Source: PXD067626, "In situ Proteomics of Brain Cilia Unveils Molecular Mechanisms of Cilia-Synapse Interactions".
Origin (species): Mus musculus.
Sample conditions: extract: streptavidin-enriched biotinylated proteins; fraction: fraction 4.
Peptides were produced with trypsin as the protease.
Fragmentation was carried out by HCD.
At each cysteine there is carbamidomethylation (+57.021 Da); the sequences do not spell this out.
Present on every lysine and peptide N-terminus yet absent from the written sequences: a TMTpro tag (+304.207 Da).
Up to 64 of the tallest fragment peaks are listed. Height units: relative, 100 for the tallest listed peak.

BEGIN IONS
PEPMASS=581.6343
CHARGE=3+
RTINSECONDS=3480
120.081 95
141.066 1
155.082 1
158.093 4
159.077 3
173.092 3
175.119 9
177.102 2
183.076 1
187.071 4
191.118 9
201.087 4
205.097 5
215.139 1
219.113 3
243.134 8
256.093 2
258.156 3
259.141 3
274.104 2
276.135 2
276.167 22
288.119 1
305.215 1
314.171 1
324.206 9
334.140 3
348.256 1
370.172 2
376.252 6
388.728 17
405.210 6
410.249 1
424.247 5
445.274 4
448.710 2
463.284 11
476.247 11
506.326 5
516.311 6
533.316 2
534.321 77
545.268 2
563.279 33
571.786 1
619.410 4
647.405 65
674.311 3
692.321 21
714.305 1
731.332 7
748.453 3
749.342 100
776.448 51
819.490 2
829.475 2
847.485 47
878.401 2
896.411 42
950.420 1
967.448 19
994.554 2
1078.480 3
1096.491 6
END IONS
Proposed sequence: ASALEAFGESAETR
Conf.: secure
Mods: only the fixed ones; Formula: C68[13C]7H120N18[15N]2O27; Calculated mass: 1741.8807 Da; Bonds covered: 13 of 13; From protein: Tubulin-specific chaperone D (Tbcd, Q8BYA0); Residues: 24-37; Species: Mus musculus; Precursor neutral mass: 1741.881 Da; Residues whose order the peaks leave open: none
Fragment annotation: immonium F at 120.081 | SA-H2O internal at 141.066 | y1-NH3 at 158.093 | SA internal at 159.077 | EA-CO internal at 173.092 | y1 at 175.119 | FG-CO internal at 177.102 | EA-H2O internal at 183.076 | GE internal at 187.071 | AF-CO internal at 191.118 | EA internal at 201.087 | FG internal at 205.097 | LE-CO internal at 215.139 | AF internal at 219.113 | LE internal at 243.134 | GES-H2O internal at 256.093 | y2-H2O at 258.156 | y2-NH3 at 259.141 | GES internal at 274.104 | AFG internal at 276.135 | y2 at 276.167 | ESA internal at 288.119 | tag ion at 305.215 | ALE internal at 314.171 | FGE internal at 334.140 | a1 at 348.256 | b1 at 376.252 | y3 at 405.210 | b2-H2O at 445.274 | y8(2+) at 448.710 | b2 at 463.284 | y4 at 476.247 | a3 at 506.326 | b3-H2O at 516.311 | b3 at 534.321 | y5-H2O at 545.268 | y5 at 563.279 | a4 at 619.410 | b4 at 647.405 | y6-H2O at 674.311 | y6 at 692.321 | y7-H2O at 731.332 | a5 at 748.453 | y7 at 749.342 | b5 at 776.448 | a6 at 819.490 | b6-H2O at 829.475 | b6 at 847.485 | y8-H2O at 878.401 | y8 at 896.411 | y9-NH3 at 950.420 | y9 at 967.448 | b7 at 994.554 | y10-H2O at 1078.480 | y10 at 1096.491